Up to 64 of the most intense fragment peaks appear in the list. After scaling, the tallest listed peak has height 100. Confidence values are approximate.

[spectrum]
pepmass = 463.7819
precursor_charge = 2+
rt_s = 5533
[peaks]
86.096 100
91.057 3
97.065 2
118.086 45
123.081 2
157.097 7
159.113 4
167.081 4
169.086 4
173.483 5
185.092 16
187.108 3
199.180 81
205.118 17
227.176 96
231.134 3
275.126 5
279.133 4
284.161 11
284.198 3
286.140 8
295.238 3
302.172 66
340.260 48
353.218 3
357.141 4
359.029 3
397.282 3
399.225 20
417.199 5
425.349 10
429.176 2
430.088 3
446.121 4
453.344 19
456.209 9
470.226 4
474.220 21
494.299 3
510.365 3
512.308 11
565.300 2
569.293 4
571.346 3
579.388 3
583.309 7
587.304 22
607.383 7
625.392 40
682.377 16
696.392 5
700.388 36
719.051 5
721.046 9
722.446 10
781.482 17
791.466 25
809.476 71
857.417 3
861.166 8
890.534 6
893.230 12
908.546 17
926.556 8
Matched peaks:
118.09 y1 +V
205.12 y2 +S
302.17 y3 +P
417.20 y4 +D
474.22 y5 +G
587.30 y6 +I
700.39 y7 +L
227.18 b2 +IL
340.26 b3 +L
453.34 b4 +I
510.37 b5 +G
625.39 b6 +D
722.45 b7 +P
809.48 b8 +S
187.11 y2-H2O
284.16 y3-H2O
456.21 y5-H2O
569.29 y6-H2O
682.38 y7-H2O
607.38 b6-H2O
791.47 b8-H2O
199.18 a2
425.35 a4
781.48 a8
926.56 prec
157.10 PS-CO internal
167.08 PS-H2O internal
185.09 PS internal
284.20 LIG internal
286.14 IGD internal
357.14 GDPS internal
397.28 LLIG internal
399.23 LIGD internal
86.10 Imm-L/I
Ranking:
#1 ILLIGDPSV, probability 99%
Modified residues: none
Monoisotopic mass: 925.5484 Da
Bond coverage: 7 of 8
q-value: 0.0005
From protein: DNA replication licensing factor MCM3 (MCM3, P25205)
Protein's organism: Homo sapiens
Observed mass: 925.549 Da
Stretches of unproven order: none

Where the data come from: Sample: Homo sapiens. The sample: run type: fraction series; strain: SK-N-MC expressing HLA-A*02:01; material: cells; health: Ewing sarcoma; treatment: untreated; extract: HLA class I peptides (bb7.2 immunoprecipitation); fraction: 8. No digest: the peptides were measured without adding a protease. Acquisition instrument: Orbitrap Fusion.